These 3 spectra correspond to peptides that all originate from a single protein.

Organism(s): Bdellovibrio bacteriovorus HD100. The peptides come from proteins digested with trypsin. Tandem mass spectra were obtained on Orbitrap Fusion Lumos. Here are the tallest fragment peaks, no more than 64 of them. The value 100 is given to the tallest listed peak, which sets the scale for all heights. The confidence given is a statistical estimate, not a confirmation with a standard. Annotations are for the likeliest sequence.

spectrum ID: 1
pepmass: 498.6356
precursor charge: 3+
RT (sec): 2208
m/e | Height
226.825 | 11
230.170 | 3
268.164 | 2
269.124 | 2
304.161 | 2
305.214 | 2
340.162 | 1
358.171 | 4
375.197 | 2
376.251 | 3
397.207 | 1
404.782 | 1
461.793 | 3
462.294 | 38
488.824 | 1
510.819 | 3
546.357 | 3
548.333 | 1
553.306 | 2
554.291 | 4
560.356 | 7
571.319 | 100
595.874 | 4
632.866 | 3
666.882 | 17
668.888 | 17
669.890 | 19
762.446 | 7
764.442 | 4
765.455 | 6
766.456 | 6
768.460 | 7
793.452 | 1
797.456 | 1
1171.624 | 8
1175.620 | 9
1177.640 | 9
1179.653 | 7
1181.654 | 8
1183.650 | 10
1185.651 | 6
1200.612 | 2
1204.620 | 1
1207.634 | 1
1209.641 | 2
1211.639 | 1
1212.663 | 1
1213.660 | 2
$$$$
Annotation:
y2 +ER 304.161
y3 +A 375.197
y5 +PV 571.319
b1 +(tmtpro)-A 376.251
b2++ +K(tmtpro) 404.782
b3++ +D 462.294
b4++ +P 510.819
b5++ +V 560.356
b6++ +A 595.874
y3-NH3 358.171
y5-H2O 553.306
y5-NH3 554.291
int(PVA) 268.164
int(PVAE) 397.207
int(K(tmtpro)D) 548.333
intact tag 305.214
Putative IDs:
* (tmtpro)-AK(tmtpro)DPVAER | very high

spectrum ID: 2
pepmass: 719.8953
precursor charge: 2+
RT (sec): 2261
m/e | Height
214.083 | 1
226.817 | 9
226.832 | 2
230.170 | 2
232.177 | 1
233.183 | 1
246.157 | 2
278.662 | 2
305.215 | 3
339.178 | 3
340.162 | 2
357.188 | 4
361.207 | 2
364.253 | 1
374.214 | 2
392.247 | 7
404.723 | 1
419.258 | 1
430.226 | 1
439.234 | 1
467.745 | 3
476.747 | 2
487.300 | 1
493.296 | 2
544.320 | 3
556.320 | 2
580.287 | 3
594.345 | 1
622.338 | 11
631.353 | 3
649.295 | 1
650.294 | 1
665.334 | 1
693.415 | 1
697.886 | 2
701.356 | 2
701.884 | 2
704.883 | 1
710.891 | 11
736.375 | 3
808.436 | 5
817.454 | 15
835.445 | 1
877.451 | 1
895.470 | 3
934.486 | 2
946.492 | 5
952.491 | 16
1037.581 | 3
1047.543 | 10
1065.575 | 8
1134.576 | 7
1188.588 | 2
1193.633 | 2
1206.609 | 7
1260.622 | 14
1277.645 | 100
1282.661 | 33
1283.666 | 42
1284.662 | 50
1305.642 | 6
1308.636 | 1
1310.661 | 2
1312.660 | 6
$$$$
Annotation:
y2 +AR 246.157
y3 +Q 374.214
y4 +I 487.300
y5 +G 544.320
y6 +S 631.353
y8 +VS 817.454
y9 +E 946.492
y10 +T 1047.543
b1 +(tmtpro)-S 392.247
b2 +T 493.296
b3 +E 622.338
b5 +VS 808.436
b6 +S 895.470
b7 +G 952.491
b8 +I 1065.575
b9 +Q 1193.633
y3-NH3 357.188
y7-NH3 701.356
b6-H2O 877.451
b7-H2O 934.486
a1 364.253
a3 594.345
a8 1037.581
parent-H2O++ 710.891
intact tag 305.215
Putative IDs:
* (tmtpro)-STEVSSGIQAR | very high

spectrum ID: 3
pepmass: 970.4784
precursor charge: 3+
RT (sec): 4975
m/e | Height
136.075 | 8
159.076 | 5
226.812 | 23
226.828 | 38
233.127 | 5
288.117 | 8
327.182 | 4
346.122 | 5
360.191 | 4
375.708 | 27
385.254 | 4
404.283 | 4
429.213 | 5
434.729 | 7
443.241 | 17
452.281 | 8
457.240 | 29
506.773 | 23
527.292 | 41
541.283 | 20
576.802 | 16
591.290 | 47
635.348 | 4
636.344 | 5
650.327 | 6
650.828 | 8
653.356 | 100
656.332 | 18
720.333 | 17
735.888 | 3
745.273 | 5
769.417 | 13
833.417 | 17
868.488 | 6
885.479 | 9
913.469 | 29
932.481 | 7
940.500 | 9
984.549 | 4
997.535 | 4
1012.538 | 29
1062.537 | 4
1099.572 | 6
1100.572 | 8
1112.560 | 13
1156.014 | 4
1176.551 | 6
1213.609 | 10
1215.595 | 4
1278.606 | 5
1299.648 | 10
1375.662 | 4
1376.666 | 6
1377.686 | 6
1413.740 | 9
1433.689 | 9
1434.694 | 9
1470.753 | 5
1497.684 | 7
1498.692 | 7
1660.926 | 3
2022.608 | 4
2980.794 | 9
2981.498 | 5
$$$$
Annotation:
y5 591.290
y6 +E 720.333
y7 +I 833.417
y8 +V 932.481
y10 +DE 1176.551
y13 +GYT 1497.684
b1 +(tmtpro)-F 452.281
b3 +SN 653.356
b5 +PY 913.469
b6 +V 1012.538
b7 +S 1099.572
b9 +AE 1299.648
y5-CH4SO 527.292
y6-CH4SO 656.332
y7-CH4SO 769.417
y8-CH4SO 868.488
y10-CH4SO 1112.560
y11-CH4SO 1213.609
y12-CH4SO 1376.666
y13-CH4SO 1433.689
b3-H2O 635.348
a5 885.479
a6 984.549
int(SAE) 288.117
int(TDE) 346.122
int(PYV) 360.191
imm Y 136.075
y13-CH4SO iso1 1434.694
y13 iso1 1498.692
Putative IDs:
* (tmtpro)-FSNPYVSAELGYTDEVIEPAM(ox)TR | very high

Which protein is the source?
Propionyl-CoA carboxylase beta chain (pccB, Q6MGR4).

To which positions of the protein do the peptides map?
STEVSSGIQAR (2-12), AKDPVAER (455-462), FSNPYVSAELGYTDEVIEPAMTR (473-495).

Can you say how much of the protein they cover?
The sequence coverage is 42 of 522 residues, equal to 8%.